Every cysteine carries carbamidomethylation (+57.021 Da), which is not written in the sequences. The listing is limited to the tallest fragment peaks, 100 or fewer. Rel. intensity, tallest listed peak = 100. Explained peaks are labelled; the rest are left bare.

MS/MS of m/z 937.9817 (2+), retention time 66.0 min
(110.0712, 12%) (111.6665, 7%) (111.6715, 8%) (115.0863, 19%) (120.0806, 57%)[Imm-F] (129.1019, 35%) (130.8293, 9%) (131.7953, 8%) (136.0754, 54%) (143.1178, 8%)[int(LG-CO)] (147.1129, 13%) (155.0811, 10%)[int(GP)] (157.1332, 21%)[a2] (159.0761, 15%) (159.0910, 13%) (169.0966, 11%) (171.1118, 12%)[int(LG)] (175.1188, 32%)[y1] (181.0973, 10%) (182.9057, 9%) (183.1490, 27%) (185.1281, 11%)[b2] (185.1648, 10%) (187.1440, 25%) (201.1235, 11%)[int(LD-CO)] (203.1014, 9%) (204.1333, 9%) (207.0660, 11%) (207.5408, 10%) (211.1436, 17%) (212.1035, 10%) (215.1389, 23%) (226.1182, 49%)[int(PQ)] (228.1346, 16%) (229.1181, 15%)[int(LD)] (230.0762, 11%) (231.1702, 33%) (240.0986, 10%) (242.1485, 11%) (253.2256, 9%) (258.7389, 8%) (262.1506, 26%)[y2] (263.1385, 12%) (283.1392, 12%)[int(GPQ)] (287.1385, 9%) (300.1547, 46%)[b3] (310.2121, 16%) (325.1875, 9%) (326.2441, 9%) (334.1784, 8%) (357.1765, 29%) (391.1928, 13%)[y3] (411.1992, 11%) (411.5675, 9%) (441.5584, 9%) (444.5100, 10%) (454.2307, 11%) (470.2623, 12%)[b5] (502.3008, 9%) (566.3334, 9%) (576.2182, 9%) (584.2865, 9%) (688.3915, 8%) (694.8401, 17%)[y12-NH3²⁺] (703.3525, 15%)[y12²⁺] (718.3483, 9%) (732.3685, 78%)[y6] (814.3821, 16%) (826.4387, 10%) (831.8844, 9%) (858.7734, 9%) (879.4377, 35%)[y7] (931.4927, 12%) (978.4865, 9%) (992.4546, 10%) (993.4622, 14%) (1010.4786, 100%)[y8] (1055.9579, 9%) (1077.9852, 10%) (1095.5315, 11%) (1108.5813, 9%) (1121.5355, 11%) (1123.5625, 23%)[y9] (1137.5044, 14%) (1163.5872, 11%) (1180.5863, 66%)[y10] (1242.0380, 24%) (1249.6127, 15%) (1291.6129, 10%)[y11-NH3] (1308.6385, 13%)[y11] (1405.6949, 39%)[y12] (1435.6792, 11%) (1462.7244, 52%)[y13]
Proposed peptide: ALDLGPQGIMFPMIESR, probability 99%
Elemental formula: C83H135N21O24S2 | Mass error: +3.1 ppm | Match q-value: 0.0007

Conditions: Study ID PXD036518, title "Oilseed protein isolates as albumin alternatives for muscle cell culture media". Sample conditions: organism: Brassica napus; material: rapeseed protein isolate; extract: alkaline extraction, acid precipitation, soluble at pH 7.2, ultrafiltration 3 kDa. Digested with trypsin. Tandem mass spectra were obtained on Orbitrap Exploris 480 by means of HCD fragmentation.